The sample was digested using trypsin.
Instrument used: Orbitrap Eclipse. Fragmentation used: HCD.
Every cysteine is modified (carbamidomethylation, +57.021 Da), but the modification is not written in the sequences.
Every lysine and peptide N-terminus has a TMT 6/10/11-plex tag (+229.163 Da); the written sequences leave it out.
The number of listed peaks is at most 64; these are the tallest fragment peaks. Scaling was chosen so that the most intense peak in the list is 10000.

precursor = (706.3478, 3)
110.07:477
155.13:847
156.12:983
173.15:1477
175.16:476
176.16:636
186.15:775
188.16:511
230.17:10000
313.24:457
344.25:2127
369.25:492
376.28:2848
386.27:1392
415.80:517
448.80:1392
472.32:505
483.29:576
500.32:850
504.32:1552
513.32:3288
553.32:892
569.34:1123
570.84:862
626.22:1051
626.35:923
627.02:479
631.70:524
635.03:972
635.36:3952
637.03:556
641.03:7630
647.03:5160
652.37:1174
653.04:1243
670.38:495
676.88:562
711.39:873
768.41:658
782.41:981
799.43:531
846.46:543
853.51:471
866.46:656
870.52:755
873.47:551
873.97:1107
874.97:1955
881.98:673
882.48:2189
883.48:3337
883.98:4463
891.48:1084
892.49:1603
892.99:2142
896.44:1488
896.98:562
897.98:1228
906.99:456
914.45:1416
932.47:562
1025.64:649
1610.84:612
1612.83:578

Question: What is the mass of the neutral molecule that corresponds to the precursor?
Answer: Neutral mass = 3 × (m/z − 1.00728) = 2116.022 Da.

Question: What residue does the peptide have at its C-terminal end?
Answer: K, lysine.

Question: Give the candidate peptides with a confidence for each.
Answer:
  RNS[Phospho]T[Phospho]EDEYKK, probability 90%
  RNS[Phospho]TEDEY[Phospho]KK, probability 5%
The doubt is over which residue is modified.

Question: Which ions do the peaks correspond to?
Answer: {"intact tag": 230.17, "y1": 376.28, "b1": 386.27, "y3++": 448.80, "a2": 472.32, "b2-NH3": 483.29, "b2": 500.32, "y4-H2O++": 504.32, "y4++": 513.32, "b3-H3PO4": 569.34, "y5++": 570.84, "y6-H2O++": 626.35, "y6++": 635.36, "y7-H3PO4++": 676.88, "y4": 1025.64}

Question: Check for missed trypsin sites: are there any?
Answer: missed=2; after R1 and K9.

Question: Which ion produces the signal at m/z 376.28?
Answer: For m/z 376.28, the assignment is y1: the last residue (K), charge 1+.

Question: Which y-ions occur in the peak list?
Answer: y1, y3, y4, y5 and y6.